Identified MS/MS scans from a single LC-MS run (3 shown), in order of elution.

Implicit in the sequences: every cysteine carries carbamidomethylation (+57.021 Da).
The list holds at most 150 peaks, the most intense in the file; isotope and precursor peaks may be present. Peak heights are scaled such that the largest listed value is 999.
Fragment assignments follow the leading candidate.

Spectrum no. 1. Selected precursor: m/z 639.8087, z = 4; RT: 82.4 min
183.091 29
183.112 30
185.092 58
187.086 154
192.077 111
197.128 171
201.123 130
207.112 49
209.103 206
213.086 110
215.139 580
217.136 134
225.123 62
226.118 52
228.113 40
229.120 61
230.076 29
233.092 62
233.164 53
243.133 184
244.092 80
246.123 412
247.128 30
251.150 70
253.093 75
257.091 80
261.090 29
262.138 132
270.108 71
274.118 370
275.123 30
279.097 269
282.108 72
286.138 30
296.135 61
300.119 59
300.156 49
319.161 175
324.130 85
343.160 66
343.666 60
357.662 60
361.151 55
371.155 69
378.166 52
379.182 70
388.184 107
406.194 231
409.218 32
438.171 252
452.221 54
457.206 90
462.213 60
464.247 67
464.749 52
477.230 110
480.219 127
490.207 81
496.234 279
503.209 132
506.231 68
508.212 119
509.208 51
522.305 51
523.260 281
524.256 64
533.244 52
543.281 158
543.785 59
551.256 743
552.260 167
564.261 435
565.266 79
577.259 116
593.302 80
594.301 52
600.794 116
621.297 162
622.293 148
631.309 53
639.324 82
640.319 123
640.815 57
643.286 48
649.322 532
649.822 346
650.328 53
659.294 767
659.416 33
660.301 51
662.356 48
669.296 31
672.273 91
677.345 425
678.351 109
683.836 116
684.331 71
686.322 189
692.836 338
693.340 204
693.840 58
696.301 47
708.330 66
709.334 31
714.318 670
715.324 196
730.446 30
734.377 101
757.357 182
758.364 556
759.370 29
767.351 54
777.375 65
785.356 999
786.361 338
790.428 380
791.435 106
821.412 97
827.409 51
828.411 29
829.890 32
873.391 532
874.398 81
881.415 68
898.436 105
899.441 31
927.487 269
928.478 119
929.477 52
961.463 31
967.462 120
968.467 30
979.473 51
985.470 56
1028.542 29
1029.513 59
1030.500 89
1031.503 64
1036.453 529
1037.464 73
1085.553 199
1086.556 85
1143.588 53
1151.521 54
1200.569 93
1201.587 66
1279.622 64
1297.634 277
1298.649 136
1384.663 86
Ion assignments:
- y2 +DK, 262.138
- y3 +G, 319.161
- y4 +S, 406.194
- y5 +A, 477.230
- y6 +S, 564.261
- y7 +L, 677.345
- y8 +L, 790.428
- y9 +H, 927.487
- y9^2, 464.247
- y10 +T, 1028.542
- y11 +G, 1085.553
- y11^2, 543.281
- y12^2 +D, 600.794
- y13 +P, 1297.634
- y13^2, 649.322
- y14 +S, 1384.663
- y14^2, 692.836
- y15^3 +W, 524.256
- b2 +AH, 209.103
- b3 +D, 324.130
- b5 +GG, 438.171
- b6 +I, 551.256
- b7 +Y, 714.318
- b7^2, 357.662
- b8 +A, 785.356
- b9 +I, 898.436
- b10 +S, 985.470
- y4-H2O, 388.184
- y6-NH3^2, 274.118
- y13-H2O, 1279.622
- y14-H2O^2, 683.836
- b6-H2O, 533.244
- b7-H2O, 696.301
- b8-H2O, 767.351
- b10-H2O, 967.462
- a3, 296.135
- a6, 523.260
- a7, 686.322
- a8, 757.357
- internal IS-H2O, 183.112
- internal SP, 185.092
- internal IS, 201.123
- internal PD, 213.086
- internal DGG, 230.076
- internal HL, 251.150
- internal HD, 253.093
- internal PDG, 270.108
- internal SPD-H2O, 282.108
- internal SPD, 300.119
- internal DGGI, 343.160
- internal SWS, 361.151
- internal PDGT, 371.155
- internal GTHL, 409.218
- internal PDGTH, 508.212
- internal PDGTHL, 621.297
- y9^2 M+1, 464.749
- y11^2 M+1, 543.785
- b6 M+1, 552.260
- y6 M+1, 565.266
- y13^2 M+1, 649.822
- y13^2 M+2, 650.328
- y7 M+1, 678.351
- y14^2 M+1, 693.340
- y14^2 M+2, 693.840
- b7 M+1, 715.324
- a8 M+1, 758.364
- a8 M+2, 759.370
- b8 M+1, 786.361
- y8 M+1, 791.435
- b9 M+1, 899.441
- b10-H2O M+1, 968.467
- y11 M+1, 1086.556
ID: AHDGGIYAISWSPDGTHLLSASGDK isolated at M+1 99%

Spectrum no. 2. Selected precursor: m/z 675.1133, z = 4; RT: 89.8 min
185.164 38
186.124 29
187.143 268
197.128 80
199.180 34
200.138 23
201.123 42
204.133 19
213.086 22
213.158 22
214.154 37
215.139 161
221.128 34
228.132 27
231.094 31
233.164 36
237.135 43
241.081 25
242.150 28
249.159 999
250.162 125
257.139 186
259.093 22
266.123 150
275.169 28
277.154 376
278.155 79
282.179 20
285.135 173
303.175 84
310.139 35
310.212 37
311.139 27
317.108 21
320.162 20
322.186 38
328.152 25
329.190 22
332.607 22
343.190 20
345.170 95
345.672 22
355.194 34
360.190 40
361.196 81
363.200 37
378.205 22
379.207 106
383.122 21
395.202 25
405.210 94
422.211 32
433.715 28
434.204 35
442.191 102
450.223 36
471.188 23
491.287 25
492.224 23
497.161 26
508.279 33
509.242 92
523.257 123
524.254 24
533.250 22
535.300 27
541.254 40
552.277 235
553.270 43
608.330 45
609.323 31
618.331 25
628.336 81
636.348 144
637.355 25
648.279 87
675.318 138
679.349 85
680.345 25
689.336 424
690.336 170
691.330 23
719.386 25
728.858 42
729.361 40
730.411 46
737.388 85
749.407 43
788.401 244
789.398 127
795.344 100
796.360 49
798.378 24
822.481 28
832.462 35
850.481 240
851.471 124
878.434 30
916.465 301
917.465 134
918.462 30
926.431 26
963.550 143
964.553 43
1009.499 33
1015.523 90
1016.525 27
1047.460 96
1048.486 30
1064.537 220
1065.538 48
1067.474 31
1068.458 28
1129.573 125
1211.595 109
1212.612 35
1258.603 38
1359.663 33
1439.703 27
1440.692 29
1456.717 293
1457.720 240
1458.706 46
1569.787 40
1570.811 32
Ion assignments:
- y3 +TER, 405.210
- y4 +F, 552.277
- y5 +H, 689.336
- y5^2, 345.170
- y6 +V, 788.401
- y7 +Q, 916.465
- y8 +V, 1015.523
- y8^2, 508.279
- y9 +N, 1129.573
- y10 +E, 1258.603
- y11 +T, 1359.663
- y12 +P, 1456.717
- y12^2, 728.858
- y13 +I, 1569.787
- b2 +IY, 277.154
- b4 +IT, 491.287
- y7-NH3^2, 450.223
- y12-NH3, 1439.703
- a2, 249.159
- internal IT-CO, 187.143
- internal IT-H2O, 197.128
- internal VQ-CO, 200.138
- internal QI-CO, 214.154
- internal IT, 215.139
- internal VQ, 228.132
- internal VH, 237.135
- internal QI, 242.150
- internal HF-CO, 257.139
- internal HQ, 266.123
- internal HF, 285.135
- internal PTE-H2O, 310.139
- internal PTE, 328.152
- internal YIT-H2O, 360.190
- internal YIT, 378.205
- internal HQI, 379.207
- internal TGVH, 395.202
- internal GVHQ, 422.211
- internal PTEN, 442.191
- a2 M+1, 250.162
- b2 M+1, 278.155
- y5^2 M+1, 345.672
- y5 M+1, 690.336
- y12^2 M+1, 729.361
- y6 M+1, 789.398
- y7 M+1, 917.465
- y7 M+2, 918.462
- y8 M+1, 1016.525
- y12 M+1, 1457.720
ID: IYITLTGVHQIPTENVQVHFTER isolated at M+2 95%

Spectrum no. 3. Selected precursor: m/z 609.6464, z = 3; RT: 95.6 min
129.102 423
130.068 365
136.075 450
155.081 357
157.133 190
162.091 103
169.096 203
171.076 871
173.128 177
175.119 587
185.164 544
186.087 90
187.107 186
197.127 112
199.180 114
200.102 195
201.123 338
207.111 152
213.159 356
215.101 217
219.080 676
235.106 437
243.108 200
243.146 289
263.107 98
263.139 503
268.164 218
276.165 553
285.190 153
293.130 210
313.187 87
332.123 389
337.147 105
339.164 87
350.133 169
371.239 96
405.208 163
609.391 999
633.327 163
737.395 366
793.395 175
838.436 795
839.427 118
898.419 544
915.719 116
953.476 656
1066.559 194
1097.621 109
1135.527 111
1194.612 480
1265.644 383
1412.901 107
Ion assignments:
- y1 +R, 175.119
- y2 +T, 276.165
- y3 +E, 405.208
- y6 +GFK, 737.395
- y7 +T, 838.436
- y8 +N[Deamidated], 953.476
- y9 +L, 1066.559
- y11 +GA, 1194.612
- y12 +A, 1265.644
- b2 +VD, 215.101
- b6, 633.327
- a2, 187.107
- internal AGA, 200.102
- internal LAGA, 313.187
- internal DFS-H2O, 332.123
- internal DFS, 350.133
ID: VDFSLAGALN[Deamidated]TGFKETR 95%

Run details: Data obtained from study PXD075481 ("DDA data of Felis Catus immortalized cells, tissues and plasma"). Taxon: Felis catus. Tissue homogenized in 8 M urea, reduced (TCEP), alkylated (iodoacetamide), trypsin digested, C18 cleaned; nanoLC DDA on Q Exactive HF, mostly 4 h gradients, three replicate runs per tissue. Recorded for this sample: material: brain tissue; health: healthy. Proteolysis was carried out with trypsin. The instrument in this experiment was Q Exactive HF; ions were fragmented by HCD.